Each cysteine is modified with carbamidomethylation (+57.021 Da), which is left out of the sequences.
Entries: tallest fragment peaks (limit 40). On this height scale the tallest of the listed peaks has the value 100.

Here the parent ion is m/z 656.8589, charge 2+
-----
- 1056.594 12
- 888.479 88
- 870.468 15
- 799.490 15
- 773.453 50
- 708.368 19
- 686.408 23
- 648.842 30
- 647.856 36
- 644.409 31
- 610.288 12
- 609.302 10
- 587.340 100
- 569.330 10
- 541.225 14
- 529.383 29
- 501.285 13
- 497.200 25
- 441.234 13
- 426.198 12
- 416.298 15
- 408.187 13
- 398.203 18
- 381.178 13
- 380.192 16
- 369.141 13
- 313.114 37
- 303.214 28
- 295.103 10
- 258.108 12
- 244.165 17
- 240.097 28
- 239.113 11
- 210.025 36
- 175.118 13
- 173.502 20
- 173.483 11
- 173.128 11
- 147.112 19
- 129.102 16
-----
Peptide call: QQEQLVPTLEK (very strong)
Modified residues: none
Formula: C57H97N15O20
Monoisotopic mass: 1311.7034 Da
Mass error: -0.1 ppm
Backbone bonds with an ion: 5 of 10
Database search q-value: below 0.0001
Protein match: Fatty acid synthase (Fasn, P19096)
Organism: Mus musculus
Order taken from the database: E3-Q4, P7-E10
Interpreted peaks: 147.112 (y1), 587.340 (y5), 686.408 (y6), 799.490 (y7), 1056.594 (y9), 129.102 (y1-H2O), 569.330 (y5-H2O), 239.113 (b2-H2O), 240.097 (b2-NH3), 369.141 (b3-NH3), 497.200 (b4-NH3), 609.302 (b5-H2O), 610.288 (b5-NH3), 708.368 (b6-H2O), 647.856 (p-H2O^2), 441.234 (int(PTLE))

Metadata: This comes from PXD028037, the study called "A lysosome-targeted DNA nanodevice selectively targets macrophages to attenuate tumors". Organism: Mus musculus. The proteins were cleaved with trypsin. Instrument: Orbitrap Fusion Lumos (fragmentation by HCD).